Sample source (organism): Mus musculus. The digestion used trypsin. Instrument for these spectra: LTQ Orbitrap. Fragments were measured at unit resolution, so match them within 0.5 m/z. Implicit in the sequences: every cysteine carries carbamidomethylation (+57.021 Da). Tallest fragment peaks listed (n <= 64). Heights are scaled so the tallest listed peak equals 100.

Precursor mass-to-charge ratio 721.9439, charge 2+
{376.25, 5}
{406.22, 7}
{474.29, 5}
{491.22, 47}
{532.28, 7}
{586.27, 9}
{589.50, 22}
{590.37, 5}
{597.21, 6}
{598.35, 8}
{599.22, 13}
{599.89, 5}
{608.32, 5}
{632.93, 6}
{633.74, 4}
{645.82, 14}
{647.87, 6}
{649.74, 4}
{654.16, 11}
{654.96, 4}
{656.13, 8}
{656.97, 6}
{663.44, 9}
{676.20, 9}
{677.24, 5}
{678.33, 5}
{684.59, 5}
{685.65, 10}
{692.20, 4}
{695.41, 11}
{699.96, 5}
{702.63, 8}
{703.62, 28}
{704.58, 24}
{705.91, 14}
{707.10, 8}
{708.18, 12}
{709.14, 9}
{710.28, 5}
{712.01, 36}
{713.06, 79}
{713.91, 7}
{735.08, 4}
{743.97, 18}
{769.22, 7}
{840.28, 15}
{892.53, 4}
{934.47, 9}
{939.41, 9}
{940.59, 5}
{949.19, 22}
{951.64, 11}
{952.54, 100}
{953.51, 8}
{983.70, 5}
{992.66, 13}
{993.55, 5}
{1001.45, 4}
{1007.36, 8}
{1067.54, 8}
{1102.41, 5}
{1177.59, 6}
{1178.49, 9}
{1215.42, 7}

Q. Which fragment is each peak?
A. y(4) (532.28), y(8) (952.54), y(9) +D (1067.54), b(3) +LK[Label:13C(6)]Q (376.25), b(4) +D (491.22), b(6) +PP (685.65), b(4)-NH3 (474.29), b(10) 2+ or y(10)-H2O 2+ (589.50), precursor-H2O 2+ (713.06), y(8) isotope (953.51)

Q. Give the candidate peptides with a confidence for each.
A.
1) LK[Label:13C(6)]QDPPIIHELK[Label:13C(6)] (99%)

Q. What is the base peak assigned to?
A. That peak, m/z 952.54, is y(8): the last 8 residues (PPIIHELK), charge 1+.

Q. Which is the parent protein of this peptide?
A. DnaJ homolog subfamily B member 4 (Dnajb4, Q9D832), residues 154 to 165.

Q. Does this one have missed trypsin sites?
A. No missed sites.